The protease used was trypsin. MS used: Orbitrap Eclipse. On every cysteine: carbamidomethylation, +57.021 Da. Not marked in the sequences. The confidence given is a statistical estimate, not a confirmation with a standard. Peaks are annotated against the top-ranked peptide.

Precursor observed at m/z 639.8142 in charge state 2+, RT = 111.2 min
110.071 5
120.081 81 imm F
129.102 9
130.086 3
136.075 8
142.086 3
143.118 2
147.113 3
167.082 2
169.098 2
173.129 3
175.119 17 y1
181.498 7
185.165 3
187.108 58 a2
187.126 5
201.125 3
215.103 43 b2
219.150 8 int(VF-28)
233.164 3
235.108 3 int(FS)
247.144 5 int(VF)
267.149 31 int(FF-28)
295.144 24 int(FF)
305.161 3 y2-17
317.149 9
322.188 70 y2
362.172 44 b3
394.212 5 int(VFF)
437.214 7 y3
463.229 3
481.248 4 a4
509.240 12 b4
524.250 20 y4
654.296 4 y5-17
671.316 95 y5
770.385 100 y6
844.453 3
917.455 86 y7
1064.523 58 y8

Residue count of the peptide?
10 residues.

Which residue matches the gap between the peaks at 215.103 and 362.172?
The match is phenylalanine (F): gap 147.069, residue mass 147.068.

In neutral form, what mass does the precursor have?
A neutral mass of 1277.614 Da follows from (m/z − 1.00728) × 2.

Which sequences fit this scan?
DVFFVFSDFR (confidence 99%)

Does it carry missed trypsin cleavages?
Missed sites: 0.

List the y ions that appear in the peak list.
y1, y2, y3, y4, y5, y6, y7 and y8.